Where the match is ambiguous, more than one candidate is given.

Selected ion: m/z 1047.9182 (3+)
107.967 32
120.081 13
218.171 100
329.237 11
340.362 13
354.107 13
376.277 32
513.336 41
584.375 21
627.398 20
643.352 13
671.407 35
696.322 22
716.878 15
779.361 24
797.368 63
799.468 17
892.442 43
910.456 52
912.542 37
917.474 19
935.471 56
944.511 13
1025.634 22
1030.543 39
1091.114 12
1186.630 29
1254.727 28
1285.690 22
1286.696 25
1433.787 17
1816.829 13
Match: [+229.1629]-VQGLTGSEGQVFVENITQLLQSAHK[+229.1629]
Chance of being right: 0.99
Other contenders: none found
PTMs: a TMT 6/10/11-plex tag on the N-terminus and a TMT 6/10/11-plex tag on K25
Chemical formula: C133[13C]8H231N35[15N]2O43
Theoretical neutral mass: 3140.7236 Da
Error: +2.9 ppm
Cleavages seen: 12 of 24
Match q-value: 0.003
Taxon: Rattus norvegicus
Precursor neutral mass: 3140.733 Da
Order not fixed by the main ion series: Q2-L4, T5-Q10, F12-I16, T17-Q18
Fragment assignments:
120.081,imm. F
329.237,b1
376.277,y1
513.336,y2
584.375,y3
627.398,b4
671.407,y4
799.468,y5
912.542,y6
1025.634,y7
1186.630,b10
1254.727,y9
1285.690,b11
1286.696,b11+i

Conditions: Source organism: Rattus norvegicus. Sample conditions: material: adenohypophysis; multiplexed conditions: negative control and GnRH (gonadorelin) treated. Enzyme used for proteolysis: trypsin. Instrument: Q Exactive HF (fragmentation by HCD).